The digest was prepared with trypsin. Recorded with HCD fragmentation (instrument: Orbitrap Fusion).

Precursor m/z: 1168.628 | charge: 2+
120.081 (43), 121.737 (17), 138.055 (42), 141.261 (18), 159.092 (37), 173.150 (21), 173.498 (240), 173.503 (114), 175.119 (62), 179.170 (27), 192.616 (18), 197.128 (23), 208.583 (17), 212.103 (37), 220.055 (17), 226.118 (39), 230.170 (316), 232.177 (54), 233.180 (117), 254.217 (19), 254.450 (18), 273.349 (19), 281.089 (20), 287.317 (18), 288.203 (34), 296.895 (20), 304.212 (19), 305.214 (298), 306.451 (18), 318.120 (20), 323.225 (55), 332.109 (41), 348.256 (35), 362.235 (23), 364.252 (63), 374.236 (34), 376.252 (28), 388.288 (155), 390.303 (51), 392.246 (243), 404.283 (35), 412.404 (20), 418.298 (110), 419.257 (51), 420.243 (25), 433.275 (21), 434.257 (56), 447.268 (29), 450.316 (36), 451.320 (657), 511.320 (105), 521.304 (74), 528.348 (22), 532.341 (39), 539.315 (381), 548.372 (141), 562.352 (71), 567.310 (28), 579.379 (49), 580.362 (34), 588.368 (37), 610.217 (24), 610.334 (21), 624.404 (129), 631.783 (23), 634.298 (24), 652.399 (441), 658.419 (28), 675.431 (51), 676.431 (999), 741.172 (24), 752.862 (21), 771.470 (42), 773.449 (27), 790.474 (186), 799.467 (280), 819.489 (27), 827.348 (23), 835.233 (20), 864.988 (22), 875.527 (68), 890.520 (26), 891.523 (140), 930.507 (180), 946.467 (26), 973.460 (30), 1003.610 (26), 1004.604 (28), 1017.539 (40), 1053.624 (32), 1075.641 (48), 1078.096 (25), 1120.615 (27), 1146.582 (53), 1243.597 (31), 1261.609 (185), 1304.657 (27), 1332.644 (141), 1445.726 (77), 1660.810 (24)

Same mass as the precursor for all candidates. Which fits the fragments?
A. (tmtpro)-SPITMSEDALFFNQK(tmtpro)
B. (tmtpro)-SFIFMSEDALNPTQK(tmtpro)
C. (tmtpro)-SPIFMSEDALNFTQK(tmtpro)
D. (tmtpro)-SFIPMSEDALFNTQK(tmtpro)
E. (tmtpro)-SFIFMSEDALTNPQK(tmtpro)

E, (tmtpro)-SFIFMSEDALTNPQK(tmtpro). Matching b and y ions: 3 for A, 15 for B, 3 for C, 5 for D and 18 for E.

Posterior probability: 0.99
What each peak is:
m/z 451.320: y1
m/z 579.379: y2
m/z 676.431: y3
m/z 790.474: y4
m/z 891.523: y5
m/z 1004.604: y6
m/z 1075.641: y7
m/z 392.246: b1
m/z 539.315: b2
m/z 652.399: b3
m/z 799.467: b4
m/z 930.507: b5
m/z 1017.539: b6
m/z 1146.582: b7
m/z 1261.609: b8
m/z 1332.644: b9
m/z 1445.726: b10
m/z 1660.810: b12
m/z 562.352: y2-NH3
m/z 658.419: y3-H2O
m/z 773.449: y4-NH3
m/z 521.304: b2-H2O
m/z 1243.597: b8-H2O
m/z 364.252: a1
m/z 511.320: a2
m/z 624.404: a3
m/z 771.470: a4
m/z 1304.657: a9
m/z 212.103: int NP
m/z 226.118: int PQ
m/z 332.109: int SED
m/z 120.081: immonium F
m/z 305.214: whole tag